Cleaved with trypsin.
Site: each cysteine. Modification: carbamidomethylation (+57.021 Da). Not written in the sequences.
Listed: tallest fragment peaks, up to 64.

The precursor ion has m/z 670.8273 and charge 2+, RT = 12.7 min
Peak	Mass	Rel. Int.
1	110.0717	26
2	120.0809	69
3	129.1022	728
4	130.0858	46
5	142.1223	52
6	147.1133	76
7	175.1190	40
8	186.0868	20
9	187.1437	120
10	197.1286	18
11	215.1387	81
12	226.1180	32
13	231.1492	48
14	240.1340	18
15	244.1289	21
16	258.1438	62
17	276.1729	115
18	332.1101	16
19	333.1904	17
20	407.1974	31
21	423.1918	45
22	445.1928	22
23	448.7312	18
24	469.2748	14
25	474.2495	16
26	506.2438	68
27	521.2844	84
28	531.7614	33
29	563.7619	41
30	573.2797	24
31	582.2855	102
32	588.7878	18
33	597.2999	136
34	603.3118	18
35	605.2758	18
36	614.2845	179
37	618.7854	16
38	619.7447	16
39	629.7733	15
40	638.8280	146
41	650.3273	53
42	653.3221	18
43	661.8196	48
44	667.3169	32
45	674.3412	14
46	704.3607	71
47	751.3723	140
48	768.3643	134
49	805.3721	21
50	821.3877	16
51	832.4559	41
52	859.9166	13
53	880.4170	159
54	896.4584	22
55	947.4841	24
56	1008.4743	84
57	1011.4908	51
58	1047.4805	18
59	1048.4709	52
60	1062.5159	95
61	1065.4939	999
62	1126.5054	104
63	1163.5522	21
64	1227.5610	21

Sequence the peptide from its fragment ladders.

The neutral mass of the precursor (m/z 670.8273, 2+) is 1339.640 Da.

y-ion ladder, read starting at the C-terminus, from H2O plus a proton (19.018):
y1 147.1133: +128.0955 = K
y3 423.1918: +276.0785 = a gap, perhaps E + M(+15.99)
y5 667.3169: +244.1251 = a gap, perhaps F + P, or L/I + M
y6 768.3643: +101.0474 = T
y7 896.4584: +128.0941 = K
y8 1011.4908: +115.0324 = D
y9 1126.5054: +115.0146 = D
y10 1227.5610: +101.0556 = T
From the last y ion to the intact peptide (MH+): 113.09 = L/I

b ladder, starting at 1.007 for a proton, read from the N-terminus:
b2 215.1387: +214.1314 = a gap, perhaps L/I + T
b4 445.1928: +230.0541 = a gap consistent with D + D
b5 573.2797: +128.0869 = K
b6 674.3412: +101.0615 = T
b7 805.3721: +131.0309 = M
b9 1065.4939: +260.1218 = a gap, perhaps L/I + M(+15.99), or P + Y
How far from the last b ion to MH+ minus water? 257.14 = a gap, perhaps E + K, or R + T

Between the cleavages of b 805.3721 and y 423.1918, by the precursor mass: 113.09 = L/I
Between the cleavages of b 1065.4939 and y 423.1918, by the precursor mass: 147.03 = M(+15.99)
Between the cleavages of b 1065.4939 and y 147.1133, by the precursor mass: 129.05 = E

Peptide matched to the spectrum: ITDDKTMIM[+15.9949]EK, computed mass 1339.636 Da. The ladders do not distinguish L from I.

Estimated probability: 85%
Not ruled out: ITDDKTM[+15.9949]IMEK | 10%
Matched peaks (best match):
| m/z | ion |
|---|---|
| 147.1133 | y1 |
| 423.1918 | y3 |
| 667.3169 | y5 |
| 768.3643 | y6 |
| 896.4584 | y7 |
| 448.7312 | y7++ |
| 1011.4908 | y8 |
| 506.2438 | y8++ |
| 1126.5054 | y9 |
| 563.7619 | y9++ |
| 1227.5610 | y10 |
| 614.2845 | y10++ |
| 215.1387 | b2 |
| 445.1928 | b4 |
| 573.2797 | b5 |
| 674.3412 | b6 |
| 805.3721 | b7 |
| 1065.4939 | b9 |
| 129.1022 | y1-H2O |
| 130.0858 | y1-NH3 |
| 258.1438 | y2-H2O |
| 704.3607 | y6-CH4SO |
| 832.4559 | y7-CH4SO |
| 947.4841 | y8-CH4SO |
| 474.2495 | y8-CH4SO++ |
| 1062.5159 | y9-CH4SO |
| 531.7614 | y9-CH4SO++ |
| 582.2855 | y10-CH4SO++ |
| 605.2758 | y10-H2O++ |
| 197.1286 | b2-H2O |
| 1047.4805 | b9-H2O |
| 1048.4709 | b9-NH3 |
| 187.1437 | a2 |
| 638.8280 | prec-CH4SO++ |
| 661.8196 | prec-H2O++ |
| 244.1289 | internal-DK |
| 332.1101 | internal-TDD |
Likely interfering peptide: FKGQETEAFQR [z=2] - y1 175.1190, b2 276.1729, b3 333.1904, y4 521.2844, y5 650.3273, y6 751.3723, y7 880.4170, y8 1008.4743